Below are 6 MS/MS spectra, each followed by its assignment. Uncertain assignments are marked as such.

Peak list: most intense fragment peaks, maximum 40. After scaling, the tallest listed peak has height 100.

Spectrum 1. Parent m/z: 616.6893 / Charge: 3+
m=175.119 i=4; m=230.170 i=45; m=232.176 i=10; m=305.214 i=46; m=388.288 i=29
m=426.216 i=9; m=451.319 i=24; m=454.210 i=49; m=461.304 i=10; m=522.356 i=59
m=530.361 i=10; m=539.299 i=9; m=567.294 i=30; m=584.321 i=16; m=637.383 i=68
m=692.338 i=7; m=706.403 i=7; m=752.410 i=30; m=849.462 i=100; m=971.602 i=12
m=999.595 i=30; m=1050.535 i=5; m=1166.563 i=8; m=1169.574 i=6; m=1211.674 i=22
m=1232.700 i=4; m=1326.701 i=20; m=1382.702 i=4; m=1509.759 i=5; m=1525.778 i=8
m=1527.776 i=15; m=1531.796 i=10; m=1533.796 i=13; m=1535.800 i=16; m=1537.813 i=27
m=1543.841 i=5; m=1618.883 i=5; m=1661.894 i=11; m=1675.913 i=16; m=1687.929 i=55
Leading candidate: [+304.2071]-C[+45.9877]IK[+304.2071]PN[+0.9840]DAK[+304.2071] 90%
Taxon: Mus musculus
Peaks accounted for: {"451.32": "y1", "522.36": "y2", "637.38": "y3", "752.41": "y4", "849.46": "y5", "454.21": "b1", "567.29": "b2", "999.60": "b3", "1211.67": "b5", "1326.70": "b6", "426.22": "a1", "539.30": "a2", "971.60": "a3", "530.36": "K[+304.2071]P internal", "305.21": "intact tag"}

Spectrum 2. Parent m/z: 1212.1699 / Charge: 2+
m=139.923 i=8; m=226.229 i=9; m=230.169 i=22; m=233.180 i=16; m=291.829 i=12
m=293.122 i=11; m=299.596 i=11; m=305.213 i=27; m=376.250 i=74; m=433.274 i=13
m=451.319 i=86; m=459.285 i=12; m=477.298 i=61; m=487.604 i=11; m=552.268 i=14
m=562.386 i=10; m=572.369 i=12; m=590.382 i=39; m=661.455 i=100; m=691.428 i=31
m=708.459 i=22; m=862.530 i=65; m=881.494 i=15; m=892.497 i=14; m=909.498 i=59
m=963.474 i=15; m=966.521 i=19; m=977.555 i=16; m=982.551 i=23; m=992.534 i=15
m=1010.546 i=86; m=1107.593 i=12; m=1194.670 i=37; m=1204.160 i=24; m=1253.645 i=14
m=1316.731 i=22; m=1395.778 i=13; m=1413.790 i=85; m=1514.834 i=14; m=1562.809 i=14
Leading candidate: (tmtpro)-ATLTW(diox)TPPLEDGGSPIK(tmtpro) 90%
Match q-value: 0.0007; Taxon: Mus musculus; Order not shown by the fragments: P8-E10, G12-S14, P15-I16
Peaks accounted for: {"451.32": "y1", "661.46": "y3", "862.53": "y6", "977.56": "y7", "1316.73": "y10", "1413.79": "y11", "1514.83": "y12", "376.25": "b1", "477.30": "b2", "590.38": "b3", "691.43": "b4", "909.50": "b5", "1010.55": "b6", "1107.59": "b7", "1395.78": "y11-H2O", "459.29": "b2-H2O", "572.37": "b3-H2O", "992.53": "b6-H2O", "562.39": "a3", "982.55": "a6", "552.27": "PPLED internal", "305.21": "intact tag"}

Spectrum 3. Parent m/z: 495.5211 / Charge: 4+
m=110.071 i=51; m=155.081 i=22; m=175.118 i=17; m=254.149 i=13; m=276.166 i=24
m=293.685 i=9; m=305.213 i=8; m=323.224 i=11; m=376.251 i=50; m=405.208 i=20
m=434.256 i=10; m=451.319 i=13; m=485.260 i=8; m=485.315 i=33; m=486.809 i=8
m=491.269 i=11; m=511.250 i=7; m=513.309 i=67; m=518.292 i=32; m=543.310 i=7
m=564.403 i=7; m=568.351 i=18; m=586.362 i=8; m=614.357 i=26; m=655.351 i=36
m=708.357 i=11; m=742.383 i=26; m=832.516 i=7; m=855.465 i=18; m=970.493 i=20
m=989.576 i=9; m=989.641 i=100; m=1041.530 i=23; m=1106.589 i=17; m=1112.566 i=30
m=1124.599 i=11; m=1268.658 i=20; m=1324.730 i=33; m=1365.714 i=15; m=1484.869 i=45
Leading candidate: (tmtpro)-AHTPGVAADLSHIETR 99%
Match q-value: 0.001; Taxon: Mus musculus; Order not shown by the fragments: G5-V6
Peaks accounted for: {"175.12": "y1", "276.17": "y2", "405.21": "y3", "518.29": "y4", "655.35": "y5", "742.38": "y6", "855.47": "y7", "970.49": "y8", "1041.53": "y9", "1112.57": "y10", "1268.66": "y12", "1365.71": "y13", "376.25": "b1", "513.31": "b2", "614.36": "b3", "434.26": "b6²⁺", "1124.60": "b9", "1106.59": "b9-H2O", "485.32": "a2", "586.36": "a3", "155.08": "PG internal", "254.15": "PGV internal", "511.25": "PGVAAD internal", "110.07": "imm(H)", "305.21": "intact tag"}

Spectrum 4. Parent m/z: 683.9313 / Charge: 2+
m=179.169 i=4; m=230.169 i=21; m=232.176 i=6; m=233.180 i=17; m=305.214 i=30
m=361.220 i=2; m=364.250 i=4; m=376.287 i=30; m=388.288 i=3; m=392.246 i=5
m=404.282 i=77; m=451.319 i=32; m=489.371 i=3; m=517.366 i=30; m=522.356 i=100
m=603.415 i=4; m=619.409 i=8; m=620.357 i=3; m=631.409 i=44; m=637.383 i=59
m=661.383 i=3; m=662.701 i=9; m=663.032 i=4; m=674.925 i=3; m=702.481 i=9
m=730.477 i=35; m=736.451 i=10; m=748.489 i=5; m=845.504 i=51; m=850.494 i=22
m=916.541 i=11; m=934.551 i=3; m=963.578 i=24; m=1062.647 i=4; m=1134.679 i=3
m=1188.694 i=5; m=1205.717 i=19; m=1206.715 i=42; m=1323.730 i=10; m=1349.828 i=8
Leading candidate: (tmtpro)-VINVN(deam)AK(tmtpro) 99%
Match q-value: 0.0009; Taxon: Mus musculus; Order not shown by the fragments: none
Peaks accounted for: {"451.32": "y1", "522.36": "y2", "637.38": "y3", "736.45": "y4", "850.49": "y5", "963.58": "y6", "404.28": "b1", "517.37": "b2", "631.41": "b3", "730.48": "b4", "845.50": "b5", "916.54": "b6", "620.36": "y3-NH3", "376.29": "a1", "489.37": "a2", "603.42": "a3", "702.48": "a4", "674.93": "precursor-H2O²⁺", "305.21": "intact tag"}

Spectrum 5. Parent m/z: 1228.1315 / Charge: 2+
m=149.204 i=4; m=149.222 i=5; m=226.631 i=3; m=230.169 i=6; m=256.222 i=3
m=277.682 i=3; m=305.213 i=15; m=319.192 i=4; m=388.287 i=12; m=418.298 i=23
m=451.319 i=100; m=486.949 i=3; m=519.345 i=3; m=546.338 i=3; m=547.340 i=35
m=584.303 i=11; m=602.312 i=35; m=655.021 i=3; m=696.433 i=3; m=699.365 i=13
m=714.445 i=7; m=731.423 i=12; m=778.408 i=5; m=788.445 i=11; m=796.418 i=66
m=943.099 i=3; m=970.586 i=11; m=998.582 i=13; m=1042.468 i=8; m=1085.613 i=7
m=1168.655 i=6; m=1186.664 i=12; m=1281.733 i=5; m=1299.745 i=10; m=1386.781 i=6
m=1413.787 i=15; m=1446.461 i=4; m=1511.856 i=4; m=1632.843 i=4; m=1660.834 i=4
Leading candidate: [+304.2071]-LEPSGPISTINPC[+45.9877]PPC[+47.9847]K[+304.2071] 40%; else none of these 60%
Peaks accounted for: {"451.32": "y1", "602.31": "y2", "699.37": "y3", "796.42": "y4", "1042.47": "y6", "418.30": "b1", "547.34": "b2", "731.42": "b4", "788.45": "b5", "998.58": "b7", "1085.61": "b8", "1186.66": "b9", "1299.75": "b10", "1413.79": "b11", "584.30": "y2-H2O", "778.41": "y4-H2O", "1168.66": "b9-H2O", "1281.73": "b10-H2O", "519.35": "a2", "970.59": "a7", "305.21": "intact tag"}

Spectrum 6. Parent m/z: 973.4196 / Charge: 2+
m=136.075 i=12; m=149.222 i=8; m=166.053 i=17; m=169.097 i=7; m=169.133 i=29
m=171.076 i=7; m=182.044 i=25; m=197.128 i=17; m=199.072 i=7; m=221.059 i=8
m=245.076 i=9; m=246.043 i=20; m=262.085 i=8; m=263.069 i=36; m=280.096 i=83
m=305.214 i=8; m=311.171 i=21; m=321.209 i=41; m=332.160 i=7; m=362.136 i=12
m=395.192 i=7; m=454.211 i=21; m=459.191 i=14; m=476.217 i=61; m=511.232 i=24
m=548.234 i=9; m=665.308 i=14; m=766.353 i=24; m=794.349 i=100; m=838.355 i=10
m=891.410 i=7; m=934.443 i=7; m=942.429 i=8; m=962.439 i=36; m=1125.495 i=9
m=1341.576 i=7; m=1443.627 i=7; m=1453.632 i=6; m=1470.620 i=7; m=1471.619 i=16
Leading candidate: [+304.2071]-C[+45.9877]GPGEPAYTDEPVNM[+15.9949] 90%
Taxon: Mus musculus
Peaks accounted for: {"166.05": "y1", "280.10": "y2", "476.22": "y4", "454.21": "b1", "511.23": "b2", "665.31": "b4", "794.35": "b5", "891.41": "b6", "962.44": "b7", "1125.50": "b8", "1341.58": "b10", "1470.62": "b11", "262.09": "y2-H2O", "263.07": "y2-NH3", "362.14": "y3-NH3", "459.19": "y4-NH3", "766.35": "a5", "934.44": "a7", "169.10": "PA internal", "169.13": "PV-CO internal", "197.13": "PV internal", "245.08": "DE internal", "311.17": "PVN internal", "332.16": "PAY internal", "548.23": "PAYTD internal", "136.08": "imm(Y)", "305.21": "intact tag"}

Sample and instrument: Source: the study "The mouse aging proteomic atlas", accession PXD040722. Taxon: Mus musculus. The sample was digested using trypsin. Acquisition instrument: Orbitrap Fusion Lumos.